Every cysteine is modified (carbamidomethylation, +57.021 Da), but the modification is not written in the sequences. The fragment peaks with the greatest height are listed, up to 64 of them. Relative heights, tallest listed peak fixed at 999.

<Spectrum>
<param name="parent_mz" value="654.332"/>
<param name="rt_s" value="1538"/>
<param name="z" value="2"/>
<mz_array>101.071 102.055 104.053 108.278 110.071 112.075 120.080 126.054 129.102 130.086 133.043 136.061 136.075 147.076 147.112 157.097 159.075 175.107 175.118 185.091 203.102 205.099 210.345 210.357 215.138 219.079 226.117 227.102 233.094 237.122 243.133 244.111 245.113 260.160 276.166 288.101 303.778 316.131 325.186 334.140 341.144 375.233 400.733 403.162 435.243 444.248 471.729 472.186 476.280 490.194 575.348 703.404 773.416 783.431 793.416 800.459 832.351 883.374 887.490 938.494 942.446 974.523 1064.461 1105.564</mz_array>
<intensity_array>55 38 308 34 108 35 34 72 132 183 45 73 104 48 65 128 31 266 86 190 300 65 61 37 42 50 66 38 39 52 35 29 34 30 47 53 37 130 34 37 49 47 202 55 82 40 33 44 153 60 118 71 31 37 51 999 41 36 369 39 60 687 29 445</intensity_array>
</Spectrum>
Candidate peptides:
* TTMSSPQVTVTR - 0.99
Elemental formula: C53H94N16O20S | Monoisotopic mass: 1306.6551 Da | Share of listed intensity explained: 72% | Backbone bonds with an ion: 10 of 11 | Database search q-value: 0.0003 | Protein match: Major antigen-like (LOC116302485, A0A6P8ILG1) | Residues: 2739-2750 | Precursor neutral mass: 1306.649 Da | Termini: one end was not made by the enzyme | Order taken from the database: none
Ions assigned:
mz,ion
101.071,imm Q
104.053,imm M
175.107,a2
175.118,y1
185.091,b2-H2O
203.102,b2
205.099,TM-CO internal
219.079,MS internal
226.117,PQ internal
233.094,TM internal
276.166,y2
316.131,b3-H2O
325.186,PQV internal
334.140,b3
375.233,y3
400.733,y7++
403.162,b4-H2O
435.243,y8-H2O++
444.248,y8++
476.280,y4
490.194,b5-H2O
575.348,y5
703.404,y6
783.431,y7-NH3
800.459,y7
887.490,y8
974.523,y9
1105.564,y10

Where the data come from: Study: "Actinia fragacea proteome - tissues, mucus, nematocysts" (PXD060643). The sample originates from Actinia fragacea. Sample conditions: extract: SDT buffer protein extract, trypsin digest. Cleavage enzyme: trypsin. The measurements used Q Exactive HF as the mass spectrometer and HCD for fragmentation.